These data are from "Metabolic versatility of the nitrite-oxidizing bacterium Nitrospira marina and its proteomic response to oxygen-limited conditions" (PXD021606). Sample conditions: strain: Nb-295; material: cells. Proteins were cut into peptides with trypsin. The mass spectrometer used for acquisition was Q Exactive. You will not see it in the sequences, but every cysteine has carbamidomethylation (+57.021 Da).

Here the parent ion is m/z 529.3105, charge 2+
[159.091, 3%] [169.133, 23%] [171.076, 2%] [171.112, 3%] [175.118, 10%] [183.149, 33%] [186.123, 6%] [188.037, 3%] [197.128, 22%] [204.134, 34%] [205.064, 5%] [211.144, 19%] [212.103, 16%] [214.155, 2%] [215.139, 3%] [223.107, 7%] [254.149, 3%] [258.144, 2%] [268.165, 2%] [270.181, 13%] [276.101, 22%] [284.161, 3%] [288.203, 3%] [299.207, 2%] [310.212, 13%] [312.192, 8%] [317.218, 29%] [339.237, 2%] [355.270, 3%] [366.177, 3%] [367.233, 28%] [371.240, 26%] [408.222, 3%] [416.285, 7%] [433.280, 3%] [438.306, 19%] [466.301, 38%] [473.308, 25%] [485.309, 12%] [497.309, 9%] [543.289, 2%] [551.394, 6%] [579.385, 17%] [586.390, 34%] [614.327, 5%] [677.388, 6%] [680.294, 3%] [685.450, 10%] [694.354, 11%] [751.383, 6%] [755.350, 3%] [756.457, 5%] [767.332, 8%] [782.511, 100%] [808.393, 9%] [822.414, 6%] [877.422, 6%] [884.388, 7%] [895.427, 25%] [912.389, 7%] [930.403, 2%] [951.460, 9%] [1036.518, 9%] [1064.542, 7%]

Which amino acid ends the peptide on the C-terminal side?
Residue: lysine (K).

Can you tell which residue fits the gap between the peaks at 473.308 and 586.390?
The gap amounts to 113.082; the matching residue is leucine or isoleucine (L/I) at residue mass 113.084.

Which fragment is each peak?
186.123 y2-H2O | 204.134 y2 | 212.103 b3-CH4SO | 270.181 internal VLG | 276.101 b3 | 310.212 internal PVL | 367.233 internal PVLG | 408.222 b5-CH4SO | 416.285 y4 | 473.308 y5 | 497.309 p-CH4SO^2 | 579.385 internal PVLGIV | 586.390 y6 | 685.450 y7 | 782.511 y8

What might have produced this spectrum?
AGM(ox)PVLGIVGK
Confidence: 98%